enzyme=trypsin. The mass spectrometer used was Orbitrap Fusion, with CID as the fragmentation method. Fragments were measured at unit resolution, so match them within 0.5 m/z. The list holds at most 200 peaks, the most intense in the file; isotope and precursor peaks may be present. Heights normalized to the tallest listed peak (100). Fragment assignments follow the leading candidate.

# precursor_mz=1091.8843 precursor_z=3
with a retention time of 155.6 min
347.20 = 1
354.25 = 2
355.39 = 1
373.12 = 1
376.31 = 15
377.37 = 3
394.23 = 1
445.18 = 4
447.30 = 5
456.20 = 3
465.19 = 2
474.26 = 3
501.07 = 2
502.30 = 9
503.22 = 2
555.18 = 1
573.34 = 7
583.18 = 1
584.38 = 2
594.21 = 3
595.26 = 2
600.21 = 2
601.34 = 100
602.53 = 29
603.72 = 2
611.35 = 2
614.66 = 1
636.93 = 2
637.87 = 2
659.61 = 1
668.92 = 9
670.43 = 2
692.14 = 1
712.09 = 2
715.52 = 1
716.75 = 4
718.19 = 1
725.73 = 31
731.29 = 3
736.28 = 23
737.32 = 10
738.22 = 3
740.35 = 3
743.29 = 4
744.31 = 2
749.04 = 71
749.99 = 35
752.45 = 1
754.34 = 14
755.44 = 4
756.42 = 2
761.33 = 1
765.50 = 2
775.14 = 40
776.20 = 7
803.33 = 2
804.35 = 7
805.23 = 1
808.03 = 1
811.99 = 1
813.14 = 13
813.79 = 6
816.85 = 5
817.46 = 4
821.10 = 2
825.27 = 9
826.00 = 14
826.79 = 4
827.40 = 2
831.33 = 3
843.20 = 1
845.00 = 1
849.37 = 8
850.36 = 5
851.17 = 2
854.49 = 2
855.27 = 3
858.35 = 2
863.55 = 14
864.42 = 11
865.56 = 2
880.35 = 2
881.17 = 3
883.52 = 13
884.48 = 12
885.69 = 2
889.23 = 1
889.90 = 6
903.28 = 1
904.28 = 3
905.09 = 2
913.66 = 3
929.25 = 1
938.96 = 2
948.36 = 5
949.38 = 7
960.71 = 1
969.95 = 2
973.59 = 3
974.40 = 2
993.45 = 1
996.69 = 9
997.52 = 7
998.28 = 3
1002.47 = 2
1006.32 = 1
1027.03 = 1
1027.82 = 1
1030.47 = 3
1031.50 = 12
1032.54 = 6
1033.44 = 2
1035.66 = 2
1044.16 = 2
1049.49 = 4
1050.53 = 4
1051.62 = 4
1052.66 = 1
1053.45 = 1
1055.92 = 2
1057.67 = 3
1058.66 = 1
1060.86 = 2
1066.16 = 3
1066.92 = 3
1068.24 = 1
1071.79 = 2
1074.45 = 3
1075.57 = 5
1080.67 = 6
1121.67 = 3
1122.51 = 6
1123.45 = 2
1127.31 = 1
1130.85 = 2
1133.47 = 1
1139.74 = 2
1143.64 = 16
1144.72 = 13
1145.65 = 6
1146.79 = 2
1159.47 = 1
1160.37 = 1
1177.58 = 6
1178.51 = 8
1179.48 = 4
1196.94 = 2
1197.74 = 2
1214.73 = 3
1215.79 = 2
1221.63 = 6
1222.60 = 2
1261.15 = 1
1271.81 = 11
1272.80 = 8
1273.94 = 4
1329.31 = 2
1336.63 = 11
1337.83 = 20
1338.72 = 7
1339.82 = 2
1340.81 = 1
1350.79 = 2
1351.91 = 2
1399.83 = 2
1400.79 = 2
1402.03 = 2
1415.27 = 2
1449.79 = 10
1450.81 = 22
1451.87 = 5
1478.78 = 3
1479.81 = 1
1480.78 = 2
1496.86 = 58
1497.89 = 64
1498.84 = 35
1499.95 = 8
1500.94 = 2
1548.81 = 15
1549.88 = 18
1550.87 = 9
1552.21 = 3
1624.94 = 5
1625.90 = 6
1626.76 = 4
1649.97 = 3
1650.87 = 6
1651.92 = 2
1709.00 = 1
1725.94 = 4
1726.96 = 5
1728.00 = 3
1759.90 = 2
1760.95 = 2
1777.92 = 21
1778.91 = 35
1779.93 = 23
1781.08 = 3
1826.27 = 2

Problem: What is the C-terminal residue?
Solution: That is lysine (K).

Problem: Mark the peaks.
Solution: 376.31 [y1 +K(tmt)]; 447.30 [y2 +A]; 754.34 [y4 +C(cam)F]; 883.52 [y5 +E]; 996.69 [y6 +L]; 1143.64 [y7 +F]; 1214.73 [y8 +A]; 1271.81 [y9 +G]; 1496.86 [y11 +PQ]; 749.04 [y11^2]; 1624.94 [y12 +Q]; 813.14 [y12^2]; 1725.94 [y13 +T]; 863.55 [y13^2]; 502.30 [b3 +(tmt)-SQG]; 601.34 [b4 +V]; 973.59 [b7 +PC(cam)D]; 1074.45 [b8 +T]; 1221.63 [b9 +F]; 1336.63 [b10 +D]; 668.92 [b10^2]; 1548.81 [b12 +LV]; 775.14 [b12^2]; 1649.97 [b13 +T]; 825.27 [b13^2]; 1777.92 [b14 +Q]; 1478.78 [y11-H2O]; 584.38 [b4-NH3]; 1759.90 [b14-H2O]; 1449.79 [b11 or b24^2]; 377.37 [y1 13C]; 503.22 [b3 13C]; 602.53 [b4 13C]; 755.44 [y4 13C]; 974.40 [b7 13C]; 997.52 [y6 13C]; 1144.72 [y7 13C]; 1215.79 [y8 13C]; 1222.60 [b9 13C]; 1272.80 [y9 13C]; 1479.81 [y11-H2O 13C]; 1497.89 [y11 13C]; 1549.88 [b12 13C]; 1625.90 [y12 13C]; 1760.95 [b14-H2O 13C]

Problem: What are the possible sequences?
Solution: (tmt)-SQGVPC(cam)DTFDLVTQPQGAFLEC(cam)FAK(tmt) 0.99

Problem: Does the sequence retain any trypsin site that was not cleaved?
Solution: No missed sites.

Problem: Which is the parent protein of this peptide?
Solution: Flavo-diiron protein FprA1 (PAPYR_9608, A0ABQ8UF57), residues 287 to 311.

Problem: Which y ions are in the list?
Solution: y1, y2, y4, y5, y6, y7, y8, y9, y11, y12 and y13.

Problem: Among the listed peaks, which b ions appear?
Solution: b3, b4, b7, b8, b9, b10, b12, b13 and b14.